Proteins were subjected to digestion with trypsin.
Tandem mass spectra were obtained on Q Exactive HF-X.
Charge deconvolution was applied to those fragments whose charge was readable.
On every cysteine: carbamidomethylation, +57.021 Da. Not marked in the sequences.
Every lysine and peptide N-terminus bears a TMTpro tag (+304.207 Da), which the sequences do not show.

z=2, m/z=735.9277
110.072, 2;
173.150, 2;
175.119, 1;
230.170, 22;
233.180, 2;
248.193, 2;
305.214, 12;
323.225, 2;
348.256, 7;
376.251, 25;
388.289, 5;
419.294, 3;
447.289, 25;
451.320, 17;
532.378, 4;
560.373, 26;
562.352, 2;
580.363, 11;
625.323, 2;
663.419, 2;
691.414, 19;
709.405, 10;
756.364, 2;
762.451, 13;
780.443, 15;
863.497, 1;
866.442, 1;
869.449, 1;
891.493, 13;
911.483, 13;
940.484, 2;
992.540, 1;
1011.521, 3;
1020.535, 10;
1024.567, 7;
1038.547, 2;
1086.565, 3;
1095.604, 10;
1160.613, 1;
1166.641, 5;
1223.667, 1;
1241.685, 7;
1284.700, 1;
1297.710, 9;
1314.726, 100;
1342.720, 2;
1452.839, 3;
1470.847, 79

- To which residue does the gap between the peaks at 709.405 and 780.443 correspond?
  The separation is 71.038, consistent with alanine (A) at residue mass 71.037.

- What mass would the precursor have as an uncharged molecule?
  It is 1469.841 Da, since (m/z − 1.00728) × 2 gives that value.

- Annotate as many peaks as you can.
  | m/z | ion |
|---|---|
| 305.214 | intact tag |
| 348.256 | a1 |
| 376.251 | b1 |
| 419.294 | a2 |
| 447.289 | b2 |
| 451.320 | y1 |
| 532.378 | a3 |
| 560.373 | b3 |
| 562.352 | y2-H2O |
| 580.363 | y2 |
| 663.419 | a4 |
| 691.414 | b4 |
| 709.405 | y3 |
| 762.451 | b5 |
| 780.443 | y4 |
| 863.497 | a6 |
| 891.493 | b6 |
| 911.483 | y5 |
| 992.540 | a7 |
| 1020.535 | b7 |
| 1024.567 | y6 |
| 1095.604 | y7 |
| 1470.847 | precursor |

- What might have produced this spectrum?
  #1 AALMAEEK 99%